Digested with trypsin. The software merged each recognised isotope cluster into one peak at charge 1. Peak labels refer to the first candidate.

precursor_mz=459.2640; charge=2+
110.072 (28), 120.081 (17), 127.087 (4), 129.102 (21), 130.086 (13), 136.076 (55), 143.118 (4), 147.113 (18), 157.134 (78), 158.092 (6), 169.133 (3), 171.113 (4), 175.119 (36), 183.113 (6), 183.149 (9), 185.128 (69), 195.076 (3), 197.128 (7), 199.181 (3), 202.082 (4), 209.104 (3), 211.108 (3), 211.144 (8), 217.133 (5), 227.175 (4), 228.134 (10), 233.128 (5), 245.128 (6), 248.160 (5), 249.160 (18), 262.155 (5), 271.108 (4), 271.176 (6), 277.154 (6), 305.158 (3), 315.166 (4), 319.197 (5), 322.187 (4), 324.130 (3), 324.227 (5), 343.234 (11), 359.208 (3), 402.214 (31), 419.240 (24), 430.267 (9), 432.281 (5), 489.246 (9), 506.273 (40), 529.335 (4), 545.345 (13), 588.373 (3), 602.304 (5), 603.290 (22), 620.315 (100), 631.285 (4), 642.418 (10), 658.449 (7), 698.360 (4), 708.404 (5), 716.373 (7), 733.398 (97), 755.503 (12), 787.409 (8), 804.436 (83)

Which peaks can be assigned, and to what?
y1 +R: 175.119
y2 +F: 322.187
y3 +P: 419.240
y4 +S: 506.273
y5 +N: 620.315
y6 +I: 733.398
y7 +A: 804.436
b2 +IA: 185.128
y1-NH3: 158.092
y2-NH3: 305.158
y3-NH3: 402.214
y4-NH3: 489.246
y4-NH3²⁺: 245.128
y5-H2O: 602.304
y5-NH3: 603.290
y6-NH3: 716.373
y7-NH3: 787.409
a2: 157.134
int NS: 202.082
int IN: 228.134
int INS: 315.166
F immonium: 120.081

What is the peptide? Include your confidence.
IAINSPFR
P(correct): 99%